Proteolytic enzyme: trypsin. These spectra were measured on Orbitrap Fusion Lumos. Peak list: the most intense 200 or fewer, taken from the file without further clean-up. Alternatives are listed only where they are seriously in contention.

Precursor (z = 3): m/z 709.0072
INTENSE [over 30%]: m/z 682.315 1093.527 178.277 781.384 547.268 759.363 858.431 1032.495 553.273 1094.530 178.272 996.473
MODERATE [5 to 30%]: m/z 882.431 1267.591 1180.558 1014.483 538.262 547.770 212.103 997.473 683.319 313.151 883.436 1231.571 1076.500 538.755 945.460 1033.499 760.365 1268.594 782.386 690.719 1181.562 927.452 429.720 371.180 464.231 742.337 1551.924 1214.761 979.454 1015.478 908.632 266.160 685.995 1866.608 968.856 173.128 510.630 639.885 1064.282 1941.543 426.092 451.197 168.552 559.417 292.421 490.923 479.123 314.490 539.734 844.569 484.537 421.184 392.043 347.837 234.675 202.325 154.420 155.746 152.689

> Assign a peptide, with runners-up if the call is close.
KVNDSTNVSSPNTVETYNR (prob. 0.99)

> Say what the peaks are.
[(212.10, "PN internal"), (313.15, "PNT internal"), (371.18, "b7-H2O^2"), (429.72, "b8^2"), (464.23, "b9-H2O^2"), (538.26, "y9-H2O^2"), (538.76, "y9-NH3^2"), (547.27, "y9^2"), (547.77, "y9^2+i"), (553.27, "y4"), (682.32, "y5"), (683.32, "y5+i"), (742.34, "b7-NH3"), (759.36, "b7"), (760.37, "b7+i"), (781.38, "y6"), (782.39, "y6+i"), (858.43, "b8"), (882.43, "y7"), (883.44, "y7+i"), (927.45, "b9-H2O"), (945.46, "b9"), (979.45, "y8-NH3"), (996.47, "y8"), (997.47, "y8+i"), (1014.48, "b10-H2O"), (1015.48, "b10-H2O+i"), (1032.50, "b10"), (1033.50, "b10+i"), (1076.50, "y9-NH3"), (1093.53, "y9"), (1094.53, "y9+i"), (1180.56, "y10"), (1181.56, "y10+i"), (1267.59, "y11"), (1268.59, "y11+i")]

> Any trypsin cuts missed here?
Count: 1. Location: after K1.